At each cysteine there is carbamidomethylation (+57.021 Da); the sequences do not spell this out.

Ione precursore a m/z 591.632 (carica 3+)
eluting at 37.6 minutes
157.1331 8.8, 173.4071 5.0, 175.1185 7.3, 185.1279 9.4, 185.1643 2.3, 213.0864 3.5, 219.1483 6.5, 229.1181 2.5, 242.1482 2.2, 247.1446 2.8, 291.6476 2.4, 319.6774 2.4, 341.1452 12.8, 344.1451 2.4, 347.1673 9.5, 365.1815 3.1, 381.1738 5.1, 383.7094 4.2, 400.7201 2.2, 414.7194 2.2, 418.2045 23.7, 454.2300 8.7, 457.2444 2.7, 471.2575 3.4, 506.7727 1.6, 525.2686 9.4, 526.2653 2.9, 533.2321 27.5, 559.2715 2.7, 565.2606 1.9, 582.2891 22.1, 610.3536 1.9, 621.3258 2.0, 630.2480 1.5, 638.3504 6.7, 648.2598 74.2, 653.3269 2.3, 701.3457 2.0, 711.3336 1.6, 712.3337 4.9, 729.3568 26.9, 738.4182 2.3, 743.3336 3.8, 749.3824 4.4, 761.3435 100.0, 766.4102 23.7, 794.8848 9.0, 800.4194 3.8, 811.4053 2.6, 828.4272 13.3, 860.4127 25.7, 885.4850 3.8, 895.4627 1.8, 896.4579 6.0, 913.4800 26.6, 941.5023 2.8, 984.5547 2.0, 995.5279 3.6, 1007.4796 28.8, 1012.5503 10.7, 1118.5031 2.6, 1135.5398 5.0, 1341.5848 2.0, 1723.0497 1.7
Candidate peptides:
1. LAPDQLQFVIDDAGDR - near certain
Modifications: none | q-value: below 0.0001 | Taxon: Ferrimicrobium acidiphilum | Precursor neutral mass: 1771.874 Da
Interpreted peaks: {"157.1331": "a2", "175.1185": "y1", "185.1279": "b2", "213.0864": "PD internal", "219.1483": "FV-CO internal", "229.1181": "ID internal", "242.1482": "QL internal", "247.1446": "FV internal", "341.1452": "PDQ internal", "344.1451": "IDD internal", "347.1673": "y3", "381.1738": "y7^2+", "418.2045": "y4", "454.2300": "PDQL internal", "525.2686": "b5", "533.2321": "y5", "559.2715": "y10-H2O^2+", "582.2891": "PDQLQ internal", "610.3536": "a6", "621.3258": "b6-NH3", "630.2480": "y6-H2O", "638.3504": "b6", "648.2598": "y6", "729.3568": "PDQLQF internal", "738.4182": "a7", "743.3336": "y7-H2O", "749.3824": "b7-NH3", "761.3435": "y7", "766.4102": "b7", "794.8848": "y14^2+", "860.4127": "y8", "885.4850": "a8", "895.4627": "b8-H2O", "896.4579": "b8-NH3", "913.4800": "b8", "984.5547": "a9", "995.5279": "b9-NH3", "1007.4796": "y9", "1012.5503": "b9", "1118.5031": "y10-NH3", "1135.5398": "y10"}

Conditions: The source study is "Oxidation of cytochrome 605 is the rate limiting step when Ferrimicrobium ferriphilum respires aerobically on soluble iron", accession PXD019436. The sample under study is from Ferrimicrobium acidiphilum DSM 19497. Recorded for this sample: strain: DSM 19497; material: cells. Enzymatic digestion was performed using trypsin. Acquisition details: instrument Orbitrap Fusion, fragmentation HCD.